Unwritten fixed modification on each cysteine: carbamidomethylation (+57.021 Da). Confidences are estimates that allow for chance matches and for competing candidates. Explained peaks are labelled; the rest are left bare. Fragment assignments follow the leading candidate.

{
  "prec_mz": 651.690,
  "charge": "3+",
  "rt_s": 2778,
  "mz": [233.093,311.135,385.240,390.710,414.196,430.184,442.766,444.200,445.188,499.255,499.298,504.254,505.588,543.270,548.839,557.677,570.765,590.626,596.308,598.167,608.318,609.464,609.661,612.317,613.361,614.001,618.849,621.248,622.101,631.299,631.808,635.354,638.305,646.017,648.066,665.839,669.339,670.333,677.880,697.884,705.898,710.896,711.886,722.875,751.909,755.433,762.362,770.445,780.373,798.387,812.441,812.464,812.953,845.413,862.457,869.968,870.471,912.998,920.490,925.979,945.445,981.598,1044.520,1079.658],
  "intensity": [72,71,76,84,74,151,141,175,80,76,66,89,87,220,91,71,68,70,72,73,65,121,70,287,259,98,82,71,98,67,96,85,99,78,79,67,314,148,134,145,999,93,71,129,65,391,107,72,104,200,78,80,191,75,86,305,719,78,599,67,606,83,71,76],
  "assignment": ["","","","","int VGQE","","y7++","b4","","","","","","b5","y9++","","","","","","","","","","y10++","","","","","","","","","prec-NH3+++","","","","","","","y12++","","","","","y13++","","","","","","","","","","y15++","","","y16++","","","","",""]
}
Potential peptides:
1. ITDNVGQEVITLERPLR (confident, 99%)
Mods: none
Molecular formula: C84H145N25O28
Calculated mass: 1952.0691 Da
Intensity explained: 34%
Backbone bonds with an ion: 7 of 16
Neutral mass: 1952.048 Da
Stretches of unproven order: D3-N4, G6-Q7, V9-I10, T11-R17

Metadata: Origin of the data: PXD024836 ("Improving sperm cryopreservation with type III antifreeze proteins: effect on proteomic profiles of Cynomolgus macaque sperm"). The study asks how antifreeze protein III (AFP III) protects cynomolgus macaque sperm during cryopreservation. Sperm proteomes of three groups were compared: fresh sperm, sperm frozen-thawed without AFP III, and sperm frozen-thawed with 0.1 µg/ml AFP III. Sample conditions: organism: Macaca fascicularis; material: sperm. The peptides come from proteins digested with trypsin. MS instrument: timsTOF Pro.